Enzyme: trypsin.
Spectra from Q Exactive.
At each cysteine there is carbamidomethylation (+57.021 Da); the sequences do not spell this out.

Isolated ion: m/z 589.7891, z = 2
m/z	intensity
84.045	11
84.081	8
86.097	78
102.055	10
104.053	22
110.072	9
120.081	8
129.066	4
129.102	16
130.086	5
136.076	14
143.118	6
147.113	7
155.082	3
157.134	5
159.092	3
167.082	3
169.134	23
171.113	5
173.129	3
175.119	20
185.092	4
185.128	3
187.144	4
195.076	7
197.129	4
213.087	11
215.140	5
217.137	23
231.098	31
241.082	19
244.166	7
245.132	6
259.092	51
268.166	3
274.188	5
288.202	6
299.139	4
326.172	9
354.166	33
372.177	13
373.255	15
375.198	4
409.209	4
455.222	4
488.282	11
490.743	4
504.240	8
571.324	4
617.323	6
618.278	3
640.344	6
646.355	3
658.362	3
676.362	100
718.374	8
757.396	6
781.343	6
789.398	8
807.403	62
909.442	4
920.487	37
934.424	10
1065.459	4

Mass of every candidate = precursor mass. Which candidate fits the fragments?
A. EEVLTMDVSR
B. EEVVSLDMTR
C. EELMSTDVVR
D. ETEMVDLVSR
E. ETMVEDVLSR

Answer: C

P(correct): 0.99
Assigned peaks: 676.362: y6, 86.097: immonium L/I, 807.403: y7, 259.092: b2, 920.487: y8, 354.166: b3-H2O, 231.098: a2, 217.137: LM-CO internal, 104.053: immonium M, 175.119: y1, 241.082: b2-H2O, 373.255: y3, 372.177: b3, 84.045: immonium E-H2O, 488.282: y4, 102.055: a1, 789.398: y7-H2O, 245.132: LM internal, 274.188: y2, 571.324: y5-H2O